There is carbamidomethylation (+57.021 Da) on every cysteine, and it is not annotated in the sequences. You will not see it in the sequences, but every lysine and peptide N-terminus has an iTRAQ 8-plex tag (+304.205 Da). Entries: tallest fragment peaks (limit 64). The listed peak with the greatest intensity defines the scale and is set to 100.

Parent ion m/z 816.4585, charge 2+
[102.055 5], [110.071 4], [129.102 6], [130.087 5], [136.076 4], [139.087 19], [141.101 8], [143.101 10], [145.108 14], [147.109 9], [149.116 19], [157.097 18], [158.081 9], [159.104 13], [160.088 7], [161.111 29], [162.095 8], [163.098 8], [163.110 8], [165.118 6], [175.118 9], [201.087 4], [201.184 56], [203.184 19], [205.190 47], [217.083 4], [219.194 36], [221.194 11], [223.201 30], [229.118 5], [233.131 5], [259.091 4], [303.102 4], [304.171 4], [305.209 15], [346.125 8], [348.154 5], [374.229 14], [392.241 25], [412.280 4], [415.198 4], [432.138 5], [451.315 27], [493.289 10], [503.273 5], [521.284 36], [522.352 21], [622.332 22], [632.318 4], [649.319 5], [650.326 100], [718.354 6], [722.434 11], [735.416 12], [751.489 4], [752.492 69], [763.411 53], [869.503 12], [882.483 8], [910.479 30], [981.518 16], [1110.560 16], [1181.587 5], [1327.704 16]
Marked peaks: 451.32 y1+ +K | 522.35 y2+ +A | 722.43 y4+ +AE | 869.50 y5+ +F | 392.24 b1+ +S | 521.28 b2+ +E | 650.33 b3+ +E | 763.41 b4+ +I | 910.48 b5+ +F | 981.52 b6+ +A | 1110.56 b7+ +E | 1181.59 b8+ +A | 503.27 b2-H2O+ | 632.32 b3-H2O+ | 493.29 a2+ | 622.33 a3+ | 735.42 a4+ | 882.48 a5+ | 348.15 internal FAE | 102.06 imm E | 305.21 intact tag
Leading candidate: SEEIFAEAK [almost certain, 99%]
Chemical formula: C59[13C]14H118N16[15N]2O23
Calculated mass: 1630.9028 Da
Matched intensity: 43%
Cleavages seen: 8 of 8
Source protein: Uncharacterized protein (PTTT1_LOCUS9834, A0A8J9SQT4)
Location: 47-55
Stretches of unproven order: none

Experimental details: The biological material was derived from Phaeodactylum tricornutum. The diatom Phaeodactylum tricornutum was grown under varying iron levels over a diel cycle, or under short-term nitrogen changes with different nitrogen sources. The proteome and phosphoproteome were profiled with iTRAQ labelling to find phosphorylation changes tied to nutrient status. The sample: material: cells. Peptides were produced with trypsin as the protease. Recorded on LTQ Orbitrap Velos.